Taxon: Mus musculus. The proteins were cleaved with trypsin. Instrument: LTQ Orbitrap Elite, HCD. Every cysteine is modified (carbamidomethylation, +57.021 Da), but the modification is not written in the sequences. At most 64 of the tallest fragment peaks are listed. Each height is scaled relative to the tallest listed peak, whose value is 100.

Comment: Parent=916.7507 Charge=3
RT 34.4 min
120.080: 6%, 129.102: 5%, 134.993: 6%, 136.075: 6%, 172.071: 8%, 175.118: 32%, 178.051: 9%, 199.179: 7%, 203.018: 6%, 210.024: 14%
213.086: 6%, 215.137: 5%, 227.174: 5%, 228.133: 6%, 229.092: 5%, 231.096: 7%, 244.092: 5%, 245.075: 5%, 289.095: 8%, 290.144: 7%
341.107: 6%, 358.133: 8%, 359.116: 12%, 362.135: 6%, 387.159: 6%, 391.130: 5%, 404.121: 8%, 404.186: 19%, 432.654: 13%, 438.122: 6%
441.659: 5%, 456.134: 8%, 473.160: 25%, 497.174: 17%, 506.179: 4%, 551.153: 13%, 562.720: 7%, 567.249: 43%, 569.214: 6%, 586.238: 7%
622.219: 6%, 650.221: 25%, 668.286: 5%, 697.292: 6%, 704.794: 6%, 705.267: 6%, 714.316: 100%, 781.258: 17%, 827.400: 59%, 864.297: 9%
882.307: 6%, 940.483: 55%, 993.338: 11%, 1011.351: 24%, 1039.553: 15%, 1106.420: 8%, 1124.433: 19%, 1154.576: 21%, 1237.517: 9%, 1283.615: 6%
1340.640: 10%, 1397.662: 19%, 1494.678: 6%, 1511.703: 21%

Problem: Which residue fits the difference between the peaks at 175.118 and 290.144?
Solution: Observed 115.026, residue mass 115.027, matched to aspartate (D).

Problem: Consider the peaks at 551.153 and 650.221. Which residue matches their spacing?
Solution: The gap equals 99.068 and corresponds to valine (V), which has a residue mass of 99.068.

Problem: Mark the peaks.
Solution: 175.12 (y1 +R); 290.14 (y2 +D); 404.19 (y3 +N); 567.25 (y4 +Y); 714.32 (y5 +F); 827.40 (y6 +I); 940.48 (y7 +L); 1039.55 (y8 +V); 1154.58 (y9 +D); 1283.62 (y10 +E); 1340.64 (y11 +G); 1397.66 (y12 +G); 1511.70 (y13 +N); 289.10 (b2 +CQ); 404.12 (b3 +D); 551.15 (b4 +M(+15.99)); 650.22 (b5 +V); 781.26 (b6 +M); 882.31 (b7 +T); 1011.35 (b8 +E); 1124.43 (b9 +L); 1237.52 (b10 +I); 387.16 (y3-NH3); 697.29 (y5-NH3); 1494.68 (y13-NH3); 864.30 (b7-H2O); 993.34 (b8-H2O); 1106.42 (b9-H2O); 172.07 (internal NG); 199.18 (internal LI-CO); 213.09 (internal TE-H2O); 227.17 (internal LI); 228.13 (internal IN); 229.09 (internal NGG); 231.10 (internal TE); 244.09 (internal QD); 245.08 (internal ED); 358.13 (internal NGGE); 359.12 (internal GGED); 362.14 (internal DM(+15.99)V); 120.08 (imm. F); 136.08 (imm. Y)

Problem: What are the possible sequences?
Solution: CQDM(+15.99)VMTELINGGEDVLIFYNDR, high

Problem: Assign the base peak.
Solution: m/z 714.316 is due to y5, that is, the last 5 residues (FYNDR), charge 1+.

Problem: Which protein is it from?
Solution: Inositol 1,4,5-trisphosphate-gated calcium channel ITPR2 (Itpr2, Q9Z329), residues 1327 to 1349.

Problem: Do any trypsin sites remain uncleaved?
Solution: Missed cleavages: none.

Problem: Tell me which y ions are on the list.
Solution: y1, y2, y3, y4, y5, y6, y7, y8, y9, y10, y11, y12 and y13.